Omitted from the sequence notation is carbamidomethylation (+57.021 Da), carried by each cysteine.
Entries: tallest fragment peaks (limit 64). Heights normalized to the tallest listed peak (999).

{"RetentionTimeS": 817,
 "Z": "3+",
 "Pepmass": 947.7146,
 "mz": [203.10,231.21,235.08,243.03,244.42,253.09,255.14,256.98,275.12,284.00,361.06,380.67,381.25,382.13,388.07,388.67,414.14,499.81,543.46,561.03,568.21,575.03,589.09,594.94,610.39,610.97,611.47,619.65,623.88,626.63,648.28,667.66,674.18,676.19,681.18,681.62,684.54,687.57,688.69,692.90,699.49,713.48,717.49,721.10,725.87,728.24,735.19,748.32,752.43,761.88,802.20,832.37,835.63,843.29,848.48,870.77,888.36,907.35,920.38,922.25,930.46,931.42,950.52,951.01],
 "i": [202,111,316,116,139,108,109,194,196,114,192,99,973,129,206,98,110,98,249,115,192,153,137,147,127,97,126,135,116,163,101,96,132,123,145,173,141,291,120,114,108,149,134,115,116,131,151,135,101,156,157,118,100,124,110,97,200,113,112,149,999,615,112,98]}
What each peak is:
y2+ +HK: 284.00
y3+ +P: 381.25
y7+: 888.36
b2+ +TE: 231.21
b6+: 589.09
b17++: 699.49
a2+: 203.10
y3+ iso1: 382.13
Likeliest peptide: TEN(deam)AGDQHGGGGGGGSGAAGGGGGENYDDPHK, 50%
Neutral mass: 2840.122 Da

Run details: The sample was obtained from Mus musculus. Proteolytic enzyme: trypsin. Spectra from Orbitrap Eclipse, fragmentation method HCD. Low-resolution MS/MS; allow 0.5 m/z on fragment masses.